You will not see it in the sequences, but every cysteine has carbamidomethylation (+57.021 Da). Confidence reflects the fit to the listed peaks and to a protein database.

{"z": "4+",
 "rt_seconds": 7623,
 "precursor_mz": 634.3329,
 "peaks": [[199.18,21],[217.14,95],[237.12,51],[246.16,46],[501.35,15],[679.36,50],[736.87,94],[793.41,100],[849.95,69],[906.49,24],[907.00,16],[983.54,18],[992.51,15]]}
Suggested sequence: TYSAQTALLIDEEVRELLNEAR - fairly confident, 90%
Modified residues: none; Elemental formula: C109H180N30O39; Calculated monoisotopic mass: 2533.3024 Da; Error: +0.0 ppm; Explained intensity: 71%; Backbone bonds with an ion: 6 of 21; Protein: ATP-dependent zinc metalloprotease FtsH (ftsH, A0AAX1K1F0); Species: Streptococcus mutans; Order taken from the database: T1-A7, E12-E20, A21-R22
Peak labels: y13++ (793.41), y12++ (736.87), y14++ (849.95), a2 (237.12), y11++ (679.36), y2 (246.16), y15++ (906.49)

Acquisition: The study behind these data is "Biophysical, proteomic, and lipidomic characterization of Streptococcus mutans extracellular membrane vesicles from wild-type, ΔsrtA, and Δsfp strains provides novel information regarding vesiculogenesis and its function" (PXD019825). Taxon: Streptococcus mutans serotype C. Recorded for this sample: material: cytoplasmic membrane; medium: Terleckyj defined medium; genotype: sfp deletion. Enzyme used for proteolysis: trypsin. The instrument used was Q Exactive HF.